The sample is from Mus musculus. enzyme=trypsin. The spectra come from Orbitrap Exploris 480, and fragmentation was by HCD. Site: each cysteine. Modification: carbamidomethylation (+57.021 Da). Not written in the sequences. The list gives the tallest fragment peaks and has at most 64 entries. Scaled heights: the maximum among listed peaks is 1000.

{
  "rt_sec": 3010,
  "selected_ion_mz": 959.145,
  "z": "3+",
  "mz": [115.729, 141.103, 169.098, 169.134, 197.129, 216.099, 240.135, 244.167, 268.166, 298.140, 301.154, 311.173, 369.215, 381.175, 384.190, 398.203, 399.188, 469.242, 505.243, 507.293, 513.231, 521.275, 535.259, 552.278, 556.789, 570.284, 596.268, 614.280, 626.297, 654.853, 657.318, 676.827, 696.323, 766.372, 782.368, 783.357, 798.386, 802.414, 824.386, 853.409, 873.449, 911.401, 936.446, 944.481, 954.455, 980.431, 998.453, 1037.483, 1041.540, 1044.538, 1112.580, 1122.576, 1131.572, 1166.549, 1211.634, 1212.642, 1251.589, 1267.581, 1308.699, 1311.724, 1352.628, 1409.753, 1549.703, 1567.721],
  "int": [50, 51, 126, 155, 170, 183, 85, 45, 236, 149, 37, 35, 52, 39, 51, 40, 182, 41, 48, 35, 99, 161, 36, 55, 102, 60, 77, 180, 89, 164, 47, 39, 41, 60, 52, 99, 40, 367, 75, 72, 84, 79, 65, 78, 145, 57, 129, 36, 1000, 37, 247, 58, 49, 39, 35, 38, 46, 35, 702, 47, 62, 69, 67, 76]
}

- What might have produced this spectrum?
  SQPAETPEASPATQATPVAPAAPSITCPK, probability 99%

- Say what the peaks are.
  141.103 -> int(PA-CO) | 169.098 -> int(PA) | 169.134 -> int(PV-CO) | 197.129 -> int(PV) | 216.099 -> b2 | 240.135 -> int(APA) | 244.167 -> y2 | 268.166 -> int(PVA) | 298.140 -> int(PAE) | 301.154 -> y5-NH3^2+ | 311.173 -> int(APAA) | 369.215 -> int(ATPV) | 384.190 -> b4 | 398.203 -> int(PATQ) | 399.188 -> int(PAET) | 469.242 -> int(PATQA) | 505.243 -> y4 | 507.293 -> int(PVAPAA) | 513.231 -> b5 | 521.275 -> y10^2+ | 556.789 -> y11^2+ | 596.268 -> b6-H2O | 614.280 -> b6 | 654.853 -> y13^2+ | 802.414 -> y7 | 873.449 -> y8 | 911.401 -> b9 | 944.481 -> y9 | 980.431 -> b10-H2O | 998.453 -> b10 | 1041.540 -> y10 | 1112.580 -> y11 | 1122.576 -> y23-H2O^2+ | 1131.572 -> y23^2+ | 1166.549 -> b12 | 1211.634 -> y12 | 1212.642 -> y12 isotope | 1267.581 -> b13 | 1308.699 -> y13 | 1409.753 -> y14 | 1549.703 -> b16-H2O | 1567.721 -> b16

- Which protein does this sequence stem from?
  Procollagen C-endopeptidase enhancer 1 (Pcolce, Q61398), residues 315 to 343.

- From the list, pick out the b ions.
  b2, b4, b5, b6, b9, b10, b12, b13 and b16.

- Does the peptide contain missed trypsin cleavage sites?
  None.